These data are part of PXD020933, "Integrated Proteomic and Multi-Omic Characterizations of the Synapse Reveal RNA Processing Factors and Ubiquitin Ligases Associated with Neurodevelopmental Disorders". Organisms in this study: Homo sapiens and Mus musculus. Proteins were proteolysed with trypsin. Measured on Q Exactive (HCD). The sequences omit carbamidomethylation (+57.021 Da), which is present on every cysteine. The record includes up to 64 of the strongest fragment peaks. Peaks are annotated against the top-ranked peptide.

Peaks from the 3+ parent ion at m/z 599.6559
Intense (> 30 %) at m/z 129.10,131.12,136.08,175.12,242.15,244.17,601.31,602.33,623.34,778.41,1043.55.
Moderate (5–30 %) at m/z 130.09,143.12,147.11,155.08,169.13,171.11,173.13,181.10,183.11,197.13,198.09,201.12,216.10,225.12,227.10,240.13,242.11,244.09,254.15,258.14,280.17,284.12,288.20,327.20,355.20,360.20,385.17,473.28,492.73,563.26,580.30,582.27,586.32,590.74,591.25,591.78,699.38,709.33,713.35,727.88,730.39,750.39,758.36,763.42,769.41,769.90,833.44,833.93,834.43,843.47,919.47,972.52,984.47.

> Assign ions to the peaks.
{"y1": 175.12, "y3": 360.20, "y4": 473.28, "y5": 602.33, "y6": 730.39, "y7": 843.47, "y8": 972.52, "y9": 1043.55, "y10++": 586.32, "y12++": 699.38, "y13++": 727.88, "y14++": 778.41, "b2": 242.15, "y6-NH3": 713.35, "y14-H2O++": 769.41, "y14-NH3++": 769.90, "y15-H2O++": 833.44, "y15-NH3++": 833.93, "b2-NH3": 225.12, "internal GPE": 284.12, "internal PEK": 355.20, "internal TGPE": 385.17, "y15-NH3++ M+1": 834.43}

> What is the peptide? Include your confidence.
LQTGPEKAELQELNAR (confidence 99%)

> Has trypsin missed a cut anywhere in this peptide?
1 left uncut: after K7.

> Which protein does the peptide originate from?
Synemin (SYNM, O15061, Homo sapiens), residues 6 to 21.

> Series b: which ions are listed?
b2.

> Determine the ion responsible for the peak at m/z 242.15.
That's b2 at m/z 242.15, in other words the first 2 residues (LQ), charge 1+.